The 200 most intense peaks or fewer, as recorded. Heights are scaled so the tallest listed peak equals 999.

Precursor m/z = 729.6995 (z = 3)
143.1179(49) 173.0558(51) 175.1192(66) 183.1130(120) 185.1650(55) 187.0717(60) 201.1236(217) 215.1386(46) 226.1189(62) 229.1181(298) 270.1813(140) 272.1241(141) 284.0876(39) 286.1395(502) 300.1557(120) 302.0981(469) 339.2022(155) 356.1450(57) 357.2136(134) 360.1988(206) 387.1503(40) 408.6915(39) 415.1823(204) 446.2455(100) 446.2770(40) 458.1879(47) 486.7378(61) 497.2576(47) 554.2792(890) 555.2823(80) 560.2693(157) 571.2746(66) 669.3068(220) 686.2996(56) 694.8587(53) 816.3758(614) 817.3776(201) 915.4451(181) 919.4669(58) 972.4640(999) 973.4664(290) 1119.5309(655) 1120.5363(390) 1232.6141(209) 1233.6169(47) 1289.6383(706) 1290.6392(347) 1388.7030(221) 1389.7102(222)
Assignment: IDGVDGEIVGLFGVFDGHGGAR (near certain, 99%)
Mods: none
Chemical formula: C97H147N27O31
Mass error: +0.5 ppm
Explained intensity: 90%
Bond coverage: 15 of 21
Species: Cajanus cajan
Precursor neutral mass: 2186.077 Da
Labelled peaks: 175.1192 -> y1, 360.1988 -> y4, 497.2576 -> y5, 554.2792 -> y6, 669.3068 -> y7, 816.3758 -> y8, 408.6915 -> y8++, 915.4451 -> y9, 972.4640 -> y10, 486.7378 -> y10++, 1119.5309 -> y11, 560.2693 -> y11++, 1232.6141 -> y12, 1289.6383 -> y13, 1388.7030 -> y14, 694.8587 -> y14++, 229.1181 -> b2, 286.1395 -> b3, 686.2996 -> b7, 201.1236 -> a2, 173.0558 -> internal DG, 187.0717 -> internal GE, 270.1813 -> internal IVG, 272.1241 -> internal DGV, 284.0876 -> internal DGE-H2O, 300.1557 -> internal GEI, 302.0981 -> internal DGE, 387.1503 -> internal DGVD, 415.1823 -> internal DGEI, 555.2823 -> y6 isotope, 817.3776 -> y8 isotope, 973.4664 -> y10 isotope, 1120.5363 -> y11 isotope, 1233.6169 -> y12 isotope, 1290.6392 -> y13 isotope, 1389.7102 -> y14 isotope

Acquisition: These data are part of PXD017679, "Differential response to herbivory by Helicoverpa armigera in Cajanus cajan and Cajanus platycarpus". Derived from Cajanus cajan. Recorded for this sample: material: leaf. The peptides come from proteins digested with trypsin. Mass spectrometer: Q Exactive HF.